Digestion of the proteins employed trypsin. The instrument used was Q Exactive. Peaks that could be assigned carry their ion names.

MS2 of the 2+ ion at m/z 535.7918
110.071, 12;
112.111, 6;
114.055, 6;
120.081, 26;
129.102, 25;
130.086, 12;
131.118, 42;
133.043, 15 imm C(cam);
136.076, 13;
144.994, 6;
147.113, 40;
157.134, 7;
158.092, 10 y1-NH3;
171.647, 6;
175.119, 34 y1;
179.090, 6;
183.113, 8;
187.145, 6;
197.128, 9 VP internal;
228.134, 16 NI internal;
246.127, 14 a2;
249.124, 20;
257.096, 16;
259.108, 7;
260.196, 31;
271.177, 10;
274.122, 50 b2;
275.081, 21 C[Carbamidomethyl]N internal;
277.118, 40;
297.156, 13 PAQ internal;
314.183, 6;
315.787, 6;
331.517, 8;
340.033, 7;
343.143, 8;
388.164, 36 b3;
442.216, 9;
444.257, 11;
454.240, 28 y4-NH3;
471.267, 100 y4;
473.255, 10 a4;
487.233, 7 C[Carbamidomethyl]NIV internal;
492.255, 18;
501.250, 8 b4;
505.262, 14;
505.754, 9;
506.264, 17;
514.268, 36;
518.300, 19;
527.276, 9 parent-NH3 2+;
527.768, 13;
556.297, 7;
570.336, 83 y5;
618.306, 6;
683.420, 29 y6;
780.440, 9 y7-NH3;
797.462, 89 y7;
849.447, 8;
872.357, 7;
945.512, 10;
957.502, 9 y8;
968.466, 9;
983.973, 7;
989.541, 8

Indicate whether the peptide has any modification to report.
Modified: yes (carbamidomethylation on C2).

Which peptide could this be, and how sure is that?
LC[Carbamidomethyl]NIVPAQR
Confidence: 0.99

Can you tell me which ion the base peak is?
At m/z 471.267 the ion is y4, which denotes the last 4 residues (PAQR), charge 1+.